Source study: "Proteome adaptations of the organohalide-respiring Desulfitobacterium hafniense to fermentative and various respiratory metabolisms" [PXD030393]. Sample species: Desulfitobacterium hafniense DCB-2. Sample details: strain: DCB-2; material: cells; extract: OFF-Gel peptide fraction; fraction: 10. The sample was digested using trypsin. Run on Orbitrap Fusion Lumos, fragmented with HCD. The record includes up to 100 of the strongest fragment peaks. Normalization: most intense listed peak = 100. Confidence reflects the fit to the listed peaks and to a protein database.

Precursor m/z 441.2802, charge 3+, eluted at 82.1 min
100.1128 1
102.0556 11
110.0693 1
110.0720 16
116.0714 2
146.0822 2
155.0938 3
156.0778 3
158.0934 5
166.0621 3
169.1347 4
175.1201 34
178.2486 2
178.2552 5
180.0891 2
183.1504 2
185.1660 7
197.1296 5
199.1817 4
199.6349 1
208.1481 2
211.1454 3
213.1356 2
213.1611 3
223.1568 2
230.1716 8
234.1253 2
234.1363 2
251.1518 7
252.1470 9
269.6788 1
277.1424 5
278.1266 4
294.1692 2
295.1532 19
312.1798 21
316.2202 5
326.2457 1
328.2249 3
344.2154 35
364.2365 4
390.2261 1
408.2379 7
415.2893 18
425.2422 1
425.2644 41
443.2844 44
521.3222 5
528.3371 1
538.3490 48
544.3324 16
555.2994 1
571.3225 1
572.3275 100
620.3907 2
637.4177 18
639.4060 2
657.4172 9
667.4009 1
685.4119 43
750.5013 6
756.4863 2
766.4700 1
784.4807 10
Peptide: (+229.16)-NVELVIIHR [99%]
Molecular formula: C57[13C]4H105N16[15N]O15; Mass error: +8.1 ppm; Matched intensity: 88%; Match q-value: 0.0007; Protein match: Transcriptional regulator, TetR family (Dhaf_0605, B8FV25); Residues: 129-137; Protein's organism: Desulfitobacterium hafniense; Neutral mass: 1320.819 Da; Order taken from the database: none
Matched peaks: 102.0556 = immonium E, 110.0720 = immonium H, 158.0934 = y1-17, 175.1201 = y1, 185.1660 = int. LV-28, 213.1356 = y3(2+), 213.1611 = int. LV, 223.1568 = int. IH-28, 230.1716 = tag ion, 251.1518 = int. IH, 269.6788 = y4(2+), 294.1692 = y2-18, 295.1532 = y2-17, 312.1798 = y2, 316.2202 = a1, 326.2457 = int. LVI, 344.2154 = b1, 364.2365 = int. IIH, 408.2379 = y3-17, 415.2893 = a2, 425.2644 = y3, 443.2844 = b2, 521.3222 = y4-17, 538.3490 = y4, 544.3324 = a3, 555.2994 = b3-17, 572.3275 = b3, 620.3907 = y5-17, 637.4177 = y5, 657.4172 = a4, 667.4009 = b4-18, 685.4119 = b4, 750.5013 = y6, 756.4863 = a5, 766.4700 = b5-18, 784.4807 = b5